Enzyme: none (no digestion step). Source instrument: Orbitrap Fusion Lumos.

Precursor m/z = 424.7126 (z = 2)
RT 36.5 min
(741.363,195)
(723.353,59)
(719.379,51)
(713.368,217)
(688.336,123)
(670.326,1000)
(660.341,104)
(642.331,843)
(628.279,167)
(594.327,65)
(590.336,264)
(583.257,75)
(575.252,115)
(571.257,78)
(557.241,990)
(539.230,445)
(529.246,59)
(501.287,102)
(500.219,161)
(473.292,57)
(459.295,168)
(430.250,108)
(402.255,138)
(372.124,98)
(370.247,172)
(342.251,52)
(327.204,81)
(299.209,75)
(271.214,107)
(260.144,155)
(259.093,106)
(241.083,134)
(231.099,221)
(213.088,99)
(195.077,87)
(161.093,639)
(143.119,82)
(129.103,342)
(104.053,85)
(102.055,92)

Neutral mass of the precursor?
847.411 Da; that is (m/z − 1.00728) times 2.

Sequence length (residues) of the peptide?
It has 8 residues.

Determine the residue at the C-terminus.
Residue: alanine (A).

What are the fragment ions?
670.326,b6-H2O
557.241,b5-H2O
161.093,y2
590.336,y6
231.099,a2
741.363,b7-H2O
370.247,internal KGIA
459.295,y5
500.219,b4-H2O
260.144,internal MK
241.083,b2-H2O
688.336,b6
575.252,b5
430.250,internal MKGI
259.093,b2
660.341,a6
372.124,b3-H2O
102.055,a1
104.053,Imm-M
299.209,internal KGI
719.379,y7

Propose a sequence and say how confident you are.
EEMKGIAA, 99%

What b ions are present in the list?
b2, b5 and b6.

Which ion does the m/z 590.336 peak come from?
Identity of m/z 590.336: y6 - the last 6 residues (MKGIAA), charge 1+.

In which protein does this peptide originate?
Acid ceramidase (ASAH1, Q13510), residues 114 to 121.

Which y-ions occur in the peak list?
y2, y5, y6 and y7.